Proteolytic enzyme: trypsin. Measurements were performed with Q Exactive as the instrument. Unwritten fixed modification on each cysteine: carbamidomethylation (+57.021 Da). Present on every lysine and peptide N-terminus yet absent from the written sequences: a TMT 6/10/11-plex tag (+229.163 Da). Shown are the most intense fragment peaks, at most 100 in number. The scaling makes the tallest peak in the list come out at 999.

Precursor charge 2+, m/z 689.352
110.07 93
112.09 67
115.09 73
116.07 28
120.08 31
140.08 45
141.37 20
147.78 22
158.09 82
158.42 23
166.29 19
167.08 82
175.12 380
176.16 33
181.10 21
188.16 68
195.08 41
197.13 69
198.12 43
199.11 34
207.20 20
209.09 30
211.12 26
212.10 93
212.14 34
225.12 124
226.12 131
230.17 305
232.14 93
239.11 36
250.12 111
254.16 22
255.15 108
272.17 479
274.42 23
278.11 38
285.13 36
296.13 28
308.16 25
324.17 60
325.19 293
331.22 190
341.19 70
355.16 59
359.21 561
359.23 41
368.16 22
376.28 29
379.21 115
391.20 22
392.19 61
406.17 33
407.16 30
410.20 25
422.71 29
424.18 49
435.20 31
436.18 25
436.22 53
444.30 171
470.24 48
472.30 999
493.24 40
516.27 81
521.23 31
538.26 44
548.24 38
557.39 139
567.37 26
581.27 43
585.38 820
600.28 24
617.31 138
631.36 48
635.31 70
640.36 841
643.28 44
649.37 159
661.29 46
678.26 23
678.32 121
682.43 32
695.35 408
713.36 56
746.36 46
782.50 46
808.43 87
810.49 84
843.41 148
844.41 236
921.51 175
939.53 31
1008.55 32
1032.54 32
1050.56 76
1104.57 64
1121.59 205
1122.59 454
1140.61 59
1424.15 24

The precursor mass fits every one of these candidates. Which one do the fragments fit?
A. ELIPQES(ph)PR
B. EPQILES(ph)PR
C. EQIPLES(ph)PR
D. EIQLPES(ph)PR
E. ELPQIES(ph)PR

Candidate A. Matched b and y ions by option: 8 for A, 5 for B, 5 for C, 6 for D and 6 for E.

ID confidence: 99%
Peak identities:
175.12 y1
272.17 y2
359.21 b1
472.30 b2
585.38 b3
682.43 b4
810.49 b5
939.53 b6
158.09 y1-NH3
254.16 y2-H2O
255.15 y2-NH3
341.19 y3-H3PO4
470.24 y4-H3PO4
678.26 y5-H2O
695.35 y6-H3PO4
808.43 y7-H3PO4
567.37 b3-H2O
1008.55 b7-H3PO4
331.22 a1
444.30 a2
557.39 a3
782.50 a5
640.36 precursor-H3PO4^2+
198.12 internal PQ-CO
226.12 internal PQ
355.16 internal PQE
112.09 Imm-R-NH3
230.17 cleaved tag